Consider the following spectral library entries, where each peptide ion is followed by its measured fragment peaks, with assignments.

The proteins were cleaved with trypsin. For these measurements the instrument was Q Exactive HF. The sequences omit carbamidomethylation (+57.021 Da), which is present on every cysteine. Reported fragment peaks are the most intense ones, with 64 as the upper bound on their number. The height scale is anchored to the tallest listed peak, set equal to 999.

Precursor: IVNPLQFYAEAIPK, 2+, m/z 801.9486
[
120.0807; 364 immonium F
129.1022; 306 y1-H2O
130.0652; 82
130.0863; 98 y1-NH3
136.0755; 362 immonium Y
147.1127; 246 y1
157.1340; 70 internal-AI-CO
159.0913; 143
169.1330; 90
173.1280; 164
175.1186; 130
183.1489; 320 internal-PL-CO
185.1284; 88 internal-AI
185.1645; 716 a2
186.0867; 66
187.1439; 88
197.1275; 90
199.1798; 82
201.0872; 92 internal-AE
201.1226; 181
211.1437; 215 internal-PL
212.1024; 149 internal-NP
213.1594; 526 b2
214.1183; 128 internal-VN
215.1385; 86
217.1345; 79
226.1543; 194 y2-H2O
228.1333; 72
229.1170; 138
242.1502; 127 internal-LQ
243.1337; 60
244.1651; 999 y2
272.1247; 122 internal-AEA
283.1421; 64
308.1606; 118
325.1870; 213 internal-NPL
327.2018; 194 b3
339.2029; 338 internal-PLQ
428.2847; 66 y4
435.1805; 99
453.2436; 100 internal-NPLQ
486.2714; 103 internal-PLQF
493.2089; 83
554.2659; 61
557.3228; 75 y5
582.2556; 123
583.2798; 69
600.3112; 60
623.3495; 107
628.3747; 91 y6
649.3326; 80 internal-PLQFY
667.3417; 63
693.2838; 92
695.3387; 73
710.3198; 105
720.3688; 78 internal-PLQFYA
791.4329; 153 y7
823.3966; 80
849.4163; 102
920.4460; 231
938.4969; 200 y8
1033.5248; 100
1066.5585; 185 y9
1276.6809; 113 y11
]
Assignment confidence: confident

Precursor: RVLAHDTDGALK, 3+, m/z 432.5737
[
98.9846; 171
101.0717; 29
102.0554; 38
104.0533; 104
110.0716; 999 immonium H
115.0871; 30
120.0808; 449 b2-NH3(2+)
129.1024; 791 y1-H2O
130.0863; 424 y1-NH3
136.0754; 72
143.1180; 80
147.1129; 455 y1
171.1130; 74
171.1489; 119
173.1284; 35
175.1186; 141
187.1438; 74
197.1288; 37
199.1802; 38
210.9482; 63
212.0695; 104
212.1033; 41
217.1358; 88
223.1531; 39
234.1447; 33
235.1063; 31
251.1505; 34
253.0932; 38 internal-HD
260.1958; 105 y2
263.1014; 31
267.1878; 29
275.1832; 96
289.1815; 104 b5(2+)
310.7023; 96
331.1938; 30
346.6953; 331 b6(2+)
361.0209; 31
362.0230; 39
369.2645; 75 b3
388.2579; 34 y4
389.1324; 38 internal-DTDG
394.1843; 30
397.2175; 45 b7(2+)
412.3048; 199 a4
440.2344; 32
440.2983; 534 b4
445.7305; 45 b8-H2O(2+)
454.7330; 225 b8(2+)
461.2320; 44
469.2426; 29
474.2397; 158 b9-H2O(2+)
483.1711; 35
483.2443; 712 b9(2+)
489.2459; 99
518.7612; 89 b10(2+)
550.2851; 29
577.3561; 36 b5
593.3076; 34
603.2969; 35
604.3255; 85 y6
618.3818; 33
622.3193; 85
639.3540; 99
719.3550; 40 y7
]
Assignment confidence: confident

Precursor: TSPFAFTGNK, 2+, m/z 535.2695
[
74.0609; 243 a1
75.3118; 38
84.0451; 164
84.0814; 220 immonium K-NH3
86.0970; 700
87.0556; 47 immonium N
87.1016; 43
88.2606; 44
98.0603; 76
102.0553; 203
102.3717; 38
104.0533; 45
106.4488; 44
107.9714; 44
110.0715; 159
112.0872; 46
116.0713; 311
116.0793; 38
120.0808; 455 immonium F
129.1022; 585 y1-H2O
130.0865; 161 y1-NH3
136.0756; 181
143.0812; 156
147.1134; 336 y1
159.0769; 48 internal-TG
161.0921; 866 a2
173.1303; 43
175.1189; 172
187.1428; 61
189.0868; 268 b2
191.2984; 43
197.1286; 174
211.1120; 94
211.1359; 87
214.0851; 66
215.1386; 100
217.1336; 999 internal-PF-CO
219.1141; 96 internal-FA
226.1189; 95
233.1309; 43
245.1280; 494 internal-PF
261.1548; 58 y2
303.1136; 46
316.1649; 347 internal-PFA
318.1769; 249 y3
366.1798; 52 internal-FAF
385.1837; 43
389.1942; 62
419.2243; 338 y4
441.2271; 369 y8(2+)
461.1933; 45
566.2927; 323 y5
633.3327; 68
637.3319; 763 y6
784.3990; 600 y7
881.4506; 219 y8
882.4334; 46
1093.2131; 45
]
Assignment confidence: confident

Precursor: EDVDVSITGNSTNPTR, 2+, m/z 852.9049
[
129.1020; 85
136.0761; 52
147.1127; 54
169.1332; 42
175.1187; 109 y1
181.0599; 33
187.1073; 160 internal-VS
199.0718; 52
201.1229; 35 internal-SI
215.1023; 258 internal-DV
217.0809; 55 a2
227.0658; 118 b2-H2O
244.0915; 38
245.0760; 312 b2
248.1603; 87
284.1223; 64 internal-DVS-H2O
298.1393; 163
299.1207; 45
302.1324; 35 internal-DVS
316.1488; 30 a3
326.1340; 215 b3-H2O
330.1283; 106 internal-DVD
332.1073; 35
344.1451; 109 b3
356.1928; 92 y3-NH3
373.2186; 218 y3
383.1924; 29
395.1561; 116
397.2066; 41
413.1678; 58
427.1755; 48
429.1958; 31 internal-DVDV
441.1608; 272 b4-H2O
459.1704; 267 b4
470.2329; 49 y4-NH3
487.2614; 80 y4
512.2325; 34
513.2242; 47
526.2490; 33
528.1882; 45
530.2449; 59 a5
540.2255; 32 b5-H2O
546.2046; 34
558.2410; 58 b5
588.3076; 60 y5
609.2466; 46
627.2645; 59 b6-H2O
641.2765; 35
675.3370; 109 y6
789.3831; 84 y7
802.8647; 36
829.3748; 40 y8-NH3
846.4040; 450 y8
903.4280; 47
929.4418; 46 y9-H2O
930.4281; 64 y9-NH3
947.4511; 859 y9
1060.5352; 337 y10
1103.5339; 31
1129.5491; 50 y11-H2O
1130.5430; 66 y11-NH3
1147.5682; 999 y11
1246.6370; 145 y12
1361.6636; 164 y13
]
Assignment confidence: confident

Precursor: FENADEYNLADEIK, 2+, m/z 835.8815
[
120.0808; 999 immonium F
121.1133; 34
129.1024; 75 y1-H2O
130.0862; 57 y1-NH3
131.7682; 35
136.0755; 151 immonium Y
147.1129; 57 y1
158.0923; 49 internal-NA-CO
171.0913; 33
175.1178; 44
186.0879; 197 internal-NA
223.1079; 104
226.0820; 58
245.0759; 62 internal-DE
249.1230; 468 a2
249.1534; 47
249.1588; 39
251.1016; 73
260.1956; 71 y2
277.1181; 276 b2
288.2015; 59
380.1427; 51
389.2374; 39 y3
391.1597; 63 b3
400.3903; 39
408.0430; 31
417.1709; 34
448.3890; 34
504.2657; 183 y4
575.2999; 206 y5
688.3925; 51 y6
802.4264; 133 y7
803.4437; 32
965.4904; 70 y8
1094.5331; 54 y9
1209.5631; 172 y10
1394.6490; 37 y12
1395.6334; 60
]
Assignment confidence: confident